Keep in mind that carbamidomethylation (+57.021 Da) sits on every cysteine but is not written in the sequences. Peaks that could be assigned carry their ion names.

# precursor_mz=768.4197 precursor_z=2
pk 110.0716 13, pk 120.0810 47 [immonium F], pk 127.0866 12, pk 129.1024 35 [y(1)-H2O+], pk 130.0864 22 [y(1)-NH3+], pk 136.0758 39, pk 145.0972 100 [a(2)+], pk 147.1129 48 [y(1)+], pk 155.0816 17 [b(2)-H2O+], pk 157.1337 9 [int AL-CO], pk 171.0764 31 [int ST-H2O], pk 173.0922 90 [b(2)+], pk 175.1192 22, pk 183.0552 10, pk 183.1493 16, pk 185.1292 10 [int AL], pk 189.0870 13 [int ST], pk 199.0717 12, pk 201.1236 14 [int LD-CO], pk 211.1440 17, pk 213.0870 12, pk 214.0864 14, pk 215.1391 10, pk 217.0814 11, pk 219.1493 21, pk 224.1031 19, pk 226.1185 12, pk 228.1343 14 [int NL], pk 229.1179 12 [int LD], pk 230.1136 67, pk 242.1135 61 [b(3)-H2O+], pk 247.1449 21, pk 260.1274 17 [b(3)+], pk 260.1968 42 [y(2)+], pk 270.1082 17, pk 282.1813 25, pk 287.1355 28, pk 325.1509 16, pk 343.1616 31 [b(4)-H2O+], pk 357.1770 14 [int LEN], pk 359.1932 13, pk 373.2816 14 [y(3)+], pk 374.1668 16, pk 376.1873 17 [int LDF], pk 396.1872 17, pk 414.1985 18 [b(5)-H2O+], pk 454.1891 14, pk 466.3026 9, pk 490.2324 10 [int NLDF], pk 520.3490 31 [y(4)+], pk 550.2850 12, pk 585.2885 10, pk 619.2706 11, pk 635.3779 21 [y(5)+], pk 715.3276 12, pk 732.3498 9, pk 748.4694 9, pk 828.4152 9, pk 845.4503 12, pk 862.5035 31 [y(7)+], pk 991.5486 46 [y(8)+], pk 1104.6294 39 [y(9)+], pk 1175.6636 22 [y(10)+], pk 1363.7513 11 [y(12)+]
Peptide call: TASTALENLDFILK
Reliability: 99%
PTMs: none
Formula: C69H114N16O23
Explained intensity: 61%
From protein: SFRICE_004711 (LOC126910943, A0A2H1VDN5)
Position in protein: 75-88
Neutral mass: 1534.825 Da
Stretches of unproven order: T1-A2, N8-L9

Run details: The study's record names Spodoptera frugiperda and Trichoplusia ni. The digesting enzyme was trypsin. Multiply charged fragments may be listed at their singly charged m/z, since the data were charge-deconvoluted.